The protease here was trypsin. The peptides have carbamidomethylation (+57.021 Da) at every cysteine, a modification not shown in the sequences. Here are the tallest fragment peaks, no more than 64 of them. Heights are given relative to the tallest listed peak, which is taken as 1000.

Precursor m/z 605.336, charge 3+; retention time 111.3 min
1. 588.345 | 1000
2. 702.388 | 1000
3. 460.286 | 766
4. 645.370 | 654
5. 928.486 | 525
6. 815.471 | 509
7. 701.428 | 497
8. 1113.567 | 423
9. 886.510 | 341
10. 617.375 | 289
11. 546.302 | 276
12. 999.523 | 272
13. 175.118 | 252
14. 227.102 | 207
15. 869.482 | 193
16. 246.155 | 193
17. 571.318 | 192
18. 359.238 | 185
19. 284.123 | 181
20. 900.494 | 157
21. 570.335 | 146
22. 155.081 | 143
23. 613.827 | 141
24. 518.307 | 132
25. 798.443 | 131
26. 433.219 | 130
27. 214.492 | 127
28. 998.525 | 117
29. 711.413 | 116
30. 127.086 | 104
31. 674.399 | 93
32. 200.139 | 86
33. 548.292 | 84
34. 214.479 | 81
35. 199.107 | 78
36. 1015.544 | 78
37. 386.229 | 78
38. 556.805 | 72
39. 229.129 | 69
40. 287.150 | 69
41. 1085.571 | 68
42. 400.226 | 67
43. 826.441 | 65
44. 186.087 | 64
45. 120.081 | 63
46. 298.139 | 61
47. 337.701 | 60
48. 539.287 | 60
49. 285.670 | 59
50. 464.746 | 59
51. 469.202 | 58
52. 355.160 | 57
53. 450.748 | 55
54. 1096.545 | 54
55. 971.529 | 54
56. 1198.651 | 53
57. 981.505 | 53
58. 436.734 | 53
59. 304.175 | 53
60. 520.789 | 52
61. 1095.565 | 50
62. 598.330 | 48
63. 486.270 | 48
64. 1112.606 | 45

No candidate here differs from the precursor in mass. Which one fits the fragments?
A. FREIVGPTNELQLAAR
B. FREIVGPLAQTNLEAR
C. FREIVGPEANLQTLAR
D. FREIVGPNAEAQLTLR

(C)
b and y ion matches: 13 for A, 11 for B, 22 for C and 12 for D.

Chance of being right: 99%
Annotated peaks:
* 175.118 = y1
* 246.155 = y2
* 359.238 = y3
* 460.286 = y4
* 588.345 = y5
* 701.428 = y6
* 815.471 = y7
* 886.510 = y8
* 1015.544 = y9
* 1112.606 = y10
* 556.805 = y10++
* 304.175 = b2
* 433.219 = b3
* 546.302 = b4
* 645.370 = b5
* 702.388 = b6
* 400.226 = b7++
* 928.486 = b8
* 464.746 = b8++
* 999.523 = b9
* 1113.567 = b10
* 613.827 = b11++
* 229.129 = y2-NH3
* 570.335 = y5-H2O
* 571.318 = y5-NH3
* 285.670 = y5-H2O++
* 798.443 = y7-NH3
* 869.482 = y8-NH3
* 998.525 = y9-NH3
* 287.150 = b2-NH3
* 981.505 = b9-H2O
* 1096.545 = b10-NH3
* 518.307 = a4
* 617.375 = a5
* 674.399 = a6
* 900.494 = a8
* 971.529 = a9
* 1085.571 = a10
* 127.086 = internal GP-CO
* 155.081 = internal GP
* 186.087 = internal AN
* 199.107 = internal PE-CO
* 227.102 = internal PE
* 284.123 = internal GPE
* 298.139 = internal PEA
* 355.160 = internal GPEA
* 120.081 = Imm-F